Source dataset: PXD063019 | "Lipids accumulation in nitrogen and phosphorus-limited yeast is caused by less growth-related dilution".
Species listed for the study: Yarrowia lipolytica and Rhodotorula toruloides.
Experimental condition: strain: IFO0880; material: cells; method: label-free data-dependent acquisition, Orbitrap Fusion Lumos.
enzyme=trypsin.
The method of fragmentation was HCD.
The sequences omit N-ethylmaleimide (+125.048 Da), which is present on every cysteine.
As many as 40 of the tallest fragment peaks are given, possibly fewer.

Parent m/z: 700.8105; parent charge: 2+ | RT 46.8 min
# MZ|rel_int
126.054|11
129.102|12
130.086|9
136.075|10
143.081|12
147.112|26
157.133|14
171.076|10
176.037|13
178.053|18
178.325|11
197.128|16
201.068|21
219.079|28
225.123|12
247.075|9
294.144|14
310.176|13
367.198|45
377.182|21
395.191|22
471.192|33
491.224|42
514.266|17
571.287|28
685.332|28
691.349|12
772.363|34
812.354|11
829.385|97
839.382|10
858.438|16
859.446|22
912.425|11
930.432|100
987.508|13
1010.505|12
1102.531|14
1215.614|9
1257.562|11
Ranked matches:
- ELCTGSNGFGYK (99%)
Mods: only the fixed ones; Molecular formula: C61H89N15O21S; Theoretical neutral mass: 1399.6078 Da; Mass error: -1.0 ppm; Share of listed intensity explained: 56%; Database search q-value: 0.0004; Order not shown by the fragments: E1-C3
Fragment annotation: 129.102 -> y(1)-H2O, 130.086 -> y(1)-NH3, 136.075 -> imm Y, 147.112 -> y(1), 225.123 -> b(2)-H2O, 310.176 -> y(2), 367.198 -> y(3), 471.192 -> b(3), 514.266 -> y(4), 571.287 -> y(5), 685.332 -> y(6), 772.363 -> y(7), 812.354 -> y(8)-NH3, 829.385 -> y(8), 912.425 -> y(9)-H2O, 930.432 -> y(9)